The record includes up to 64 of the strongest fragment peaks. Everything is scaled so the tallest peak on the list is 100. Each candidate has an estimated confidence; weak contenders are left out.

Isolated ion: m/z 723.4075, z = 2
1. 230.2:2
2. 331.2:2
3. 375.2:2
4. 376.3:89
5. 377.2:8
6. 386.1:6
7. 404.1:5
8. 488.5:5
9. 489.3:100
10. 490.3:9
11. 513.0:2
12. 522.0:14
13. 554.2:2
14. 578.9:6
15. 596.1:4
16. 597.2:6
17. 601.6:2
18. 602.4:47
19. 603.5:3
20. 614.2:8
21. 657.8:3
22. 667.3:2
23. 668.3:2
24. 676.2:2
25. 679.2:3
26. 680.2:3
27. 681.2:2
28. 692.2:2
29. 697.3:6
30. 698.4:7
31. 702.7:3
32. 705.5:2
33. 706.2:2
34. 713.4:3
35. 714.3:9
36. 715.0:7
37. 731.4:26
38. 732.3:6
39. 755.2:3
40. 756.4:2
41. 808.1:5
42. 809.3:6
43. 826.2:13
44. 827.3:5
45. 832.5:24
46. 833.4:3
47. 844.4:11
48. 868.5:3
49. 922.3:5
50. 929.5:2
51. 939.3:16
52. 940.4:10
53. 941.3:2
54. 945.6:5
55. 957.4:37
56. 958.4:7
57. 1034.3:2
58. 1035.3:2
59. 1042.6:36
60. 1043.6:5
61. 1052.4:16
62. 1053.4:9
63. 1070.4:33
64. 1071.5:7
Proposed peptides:
  SDSNPLTEILK(+229.16) 99%
Modifications: a TMT 6/10/11-plex tag on K11; Formula: C60[13C]4H109N14[15N]O22; Calculated mass: 1444.7976 Da; Precursor mass error: +2.0 ppm; Bond coverage: 8 of 10; Protein: Splicing factor 45 (RBM17, Q96I25); Location: 291-301; Organism: Homo sapiens; Precursor neutral mass: 1444.800 Da
Explained peaks:
m/z 376.3: y1+
m/z 377.2: y1+ iso1
m/z 386.1: b4-H2O+
m/z 404.1: b4+
m/z 489.3: y2+
m/z 490.3: y2+ iso1
m/z 522.0: y7++
m/z 578.9: y8++
m/z 596.1: b6-H2O+
m/z 597.2: b6-NH3+
m/z 602.4: y3+
m/z 603.5: y3+ iso1
m/z 614.2: b6+
m/z 697.3: b7-H2O+
m/z 713.4: y4-H2O+
m/z 714.3: prec-H2O++
m/z 731.4: y4+
m/z 732.3: y4+ iso1
m/z 826.2: b8-H2O+
m/z 832.5: y5+
m/z 833.4: y5+ iso1
m/z 844.4: b8+
m/z 939.3: b9-H2O+
m/z 945.6: y6+
m/z 957.4: b9+
m/z 958.4: b9+ iso1
m/z 1042.6: y7+
m/z 1043.6: y7+ iso1
m/z 1052.4: b10-H2O+
m/z 1070.4: b10+
m/z 1071.5: b10+ iso1

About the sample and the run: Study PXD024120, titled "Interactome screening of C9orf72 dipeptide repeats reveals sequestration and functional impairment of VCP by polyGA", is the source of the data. The origin of the sample is Homo sapiens. Sample details: strain: HEK293T; material: cells; extract: streptavidin pull-down of biotinylated proteins; mixed conditions: BioID2 alone, BioID2-polyGP, -polyGA, -polyPA, -polyGR, -polyPR, pools. For digestion, trypsin was used. Instrument: Orbitrap Fusion Lumos (fragmentation by CID). Fragments were measured at unit resolution, so match them within 0.5 m/z.